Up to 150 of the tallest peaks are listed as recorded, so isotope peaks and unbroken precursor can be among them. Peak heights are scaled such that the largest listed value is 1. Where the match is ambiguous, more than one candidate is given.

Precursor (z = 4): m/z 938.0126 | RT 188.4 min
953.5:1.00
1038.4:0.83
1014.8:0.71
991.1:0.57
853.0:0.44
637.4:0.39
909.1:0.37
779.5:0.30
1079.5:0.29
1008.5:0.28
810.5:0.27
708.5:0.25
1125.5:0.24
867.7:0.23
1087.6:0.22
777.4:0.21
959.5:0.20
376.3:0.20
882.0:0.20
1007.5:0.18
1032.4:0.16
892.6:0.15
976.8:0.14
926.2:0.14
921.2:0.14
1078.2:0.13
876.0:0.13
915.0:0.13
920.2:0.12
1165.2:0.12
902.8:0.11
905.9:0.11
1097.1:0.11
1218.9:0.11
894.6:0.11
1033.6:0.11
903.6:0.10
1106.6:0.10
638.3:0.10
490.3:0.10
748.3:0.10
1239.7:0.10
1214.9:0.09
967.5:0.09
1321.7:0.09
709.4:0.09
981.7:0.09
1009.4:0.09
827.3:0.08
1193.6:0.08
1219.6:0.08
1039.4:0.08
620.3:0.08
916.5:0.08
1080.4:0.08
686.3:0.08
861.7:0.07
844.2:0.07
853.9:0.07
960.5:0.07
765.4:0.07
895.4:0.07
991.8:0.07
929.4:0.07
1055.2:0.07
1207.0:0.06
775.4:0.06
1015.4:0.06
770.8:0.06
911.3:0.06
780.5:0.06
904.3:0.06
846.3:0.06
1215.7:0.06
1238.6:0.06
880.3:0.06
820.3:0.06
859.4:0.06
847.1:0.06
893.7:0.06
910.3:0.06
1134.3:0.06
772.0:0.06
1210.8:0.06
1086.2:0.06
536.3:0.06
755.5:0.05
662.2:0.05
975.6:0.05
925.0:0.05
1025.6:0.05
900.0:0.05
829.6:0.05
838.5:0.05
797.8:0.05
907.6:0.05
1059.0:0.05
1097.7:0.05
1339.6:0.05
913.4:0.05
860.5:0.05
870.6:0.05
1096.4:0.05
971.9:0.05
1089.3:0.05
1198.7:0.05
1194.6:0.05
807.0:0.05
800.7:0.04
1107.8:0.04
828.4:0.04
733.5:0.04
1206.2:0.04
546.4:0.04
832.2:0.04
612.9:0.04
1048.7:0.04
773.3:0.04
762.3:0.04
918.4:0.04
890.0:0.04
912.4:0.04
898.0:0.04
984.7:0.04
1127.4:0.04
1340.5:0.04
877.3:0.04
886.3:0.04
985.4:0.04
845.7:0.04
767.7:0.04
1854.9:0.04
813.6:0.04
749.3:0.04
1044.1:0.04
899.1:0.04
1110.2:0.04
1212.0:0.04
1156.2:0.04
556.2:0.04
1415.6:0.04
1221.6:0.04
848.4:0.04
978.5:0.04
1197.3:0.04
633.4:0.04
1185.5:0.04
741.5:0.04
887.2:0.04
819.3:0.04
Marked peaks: 376.3 y1 +K(tmt); 490.3 y2 +N; 637.4 y3 +F; 708.5 y4 +A; 779.5 y5 +A; 892.6 y6 +I; 1007.5 y7 +D; 1106.6 y8 +V; 1193.6 y9 +S; 1321.7 y10 +Q; 967.5 b13++; 1032.4 b14++ +E; 1097.1 b15++ +E; 1165.2 b16++ +H; 777.4 b16+++; 1214.9 b17++ +V; 853.0 b18+++ +Q; 882.0 b19+++ +S; 915.0 b20+++ +V; 953.5 b21+++ +D; 991.1 b22+++ +I; 1014.8 b23+++ +A; 1038.4 b24+++ +A; 1125.5 b26+++ +FN; 810.5 b6-H2O; 1087.6 b15-H2O++ or b25+++; 638.3 y3 iso1; 709.4 y4 iso1; 780.5 y5 iso1; 893.7 y6 iso1; 1107.8 y8 iso1; 1194.6 y9 iso1
ID: (tmt)-VGTDLLEEEITK(tmt)FEEHVQSVDIAAFNK(tmt) 0.99
PTMs: a TMT 6/10/11-plex tag on the N-terminus, a TMT 6/10/11-plex tag on K12 and a TMT 6/10/11-plex tag on K27 | Elemental formula: C160[13C]12H273N36[15N]3O53 | Calculated monoisotopic mass: 3748.0180 Da | Mass error: +0.9 ppm | Backbone bonds with an ion: 14 of 26 | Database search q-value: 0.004 | Taxon: Homo sapiens | Neutral mass: 3748.021 Da

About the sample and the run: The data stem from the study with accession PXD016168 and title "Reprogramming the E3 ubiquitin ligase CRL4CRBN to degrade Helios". This sample is of Homo sapiens origin. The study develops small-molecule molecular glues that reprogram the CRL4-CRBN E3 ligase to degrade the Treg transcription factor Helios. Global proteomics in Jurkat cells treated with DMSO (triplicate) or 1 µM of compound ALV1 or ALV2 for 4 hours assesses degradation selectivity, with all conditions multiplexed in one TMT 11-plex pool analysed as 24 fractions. Experimental condition: run type: fraction series; strain: Jurkat; material: cells; health: T-cell acute lymphoblastic leukemia cell line; time: 4 hours; tmt channels: vehicle (DMSO) x3, ALV1 1 µM, ALV2 1 µM; fraction: 1. Proteolytic enzyme: trypsin. Measured on Orbitrap Fusion Lumos (CID). The fragment scans are low resolution (about ±0.5 m/z).